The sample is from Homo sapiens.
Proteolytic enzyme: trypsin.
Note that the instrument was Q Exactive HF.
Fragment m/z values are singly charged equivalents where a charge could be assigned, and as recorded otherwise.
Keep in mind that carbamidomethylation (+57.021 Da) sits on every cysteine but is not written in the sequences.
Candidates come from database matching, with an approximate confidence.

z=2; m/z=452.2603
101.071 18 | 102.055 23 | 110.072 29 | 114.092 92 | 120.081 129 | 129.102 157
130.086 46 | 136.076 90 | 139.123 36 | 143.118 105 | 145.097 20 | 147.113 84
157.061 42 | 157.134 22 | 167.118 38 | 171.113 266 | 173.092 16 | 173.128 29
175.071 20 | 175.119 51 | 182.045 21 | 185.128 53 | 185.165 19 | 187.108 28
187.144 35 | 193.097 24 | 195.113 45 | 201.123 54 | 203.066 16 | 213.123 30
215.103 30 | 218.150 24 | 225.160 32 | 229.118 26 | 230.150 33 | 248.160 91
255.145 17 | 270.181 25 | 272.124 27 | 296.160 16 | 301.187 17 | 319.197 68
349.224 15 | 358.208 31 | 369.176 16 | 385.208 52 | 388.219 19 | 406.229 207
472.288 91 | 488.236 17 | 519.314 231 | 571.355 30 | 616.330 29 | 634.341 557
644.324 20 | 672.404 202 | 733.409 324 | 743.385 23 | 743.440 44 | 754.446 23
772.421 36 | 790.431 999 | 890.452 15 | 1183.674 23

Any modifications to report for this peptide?
No modifications to list.

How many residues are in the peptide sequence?
It has 9 residues.

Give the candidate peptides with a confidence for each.
LGVDISATK
Conf.: 0.99

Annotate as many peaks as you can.
147.113 (y1) | 248.160 (y2) | 319.197 (y3) | 406.229 (y4) | 519.314 (y5) | 634.341 (y6) | 733.409 (y7) | 790.431 (y8) | 171.113 (b2) | 270.181 (b3) | 385.208 (b4) | 129.102 (y1-H2O) | 130.086 (y1-NH3) | 230.150 (y2-H2O) | 301.187 (y3-H2O) | 388.219 (y4-H2O) | 616.330 (y6-H2O) | 772.421 (y8-H2O) | 143.118 (a2) | 145.097 (int AT-CO) | 173.092 (int AT) | 173.128 (int IS-CO) | 187.108 (int VD-CO) | 201.123 (int IS) | 215.103 (int VD) | 229.118 (int DI) | 272.124 (int GVD)

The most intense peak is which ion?
The m/z 790.431 peak is y8, meaning the last 8 residues (GVDISATK), charge 1+.

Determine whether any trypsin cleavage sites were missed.
No site was missed.

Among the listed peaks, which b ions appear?
b2, b3 and b4.

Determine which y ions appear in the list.
y1, y2, y3, y4, y5, y6, y7 and y8.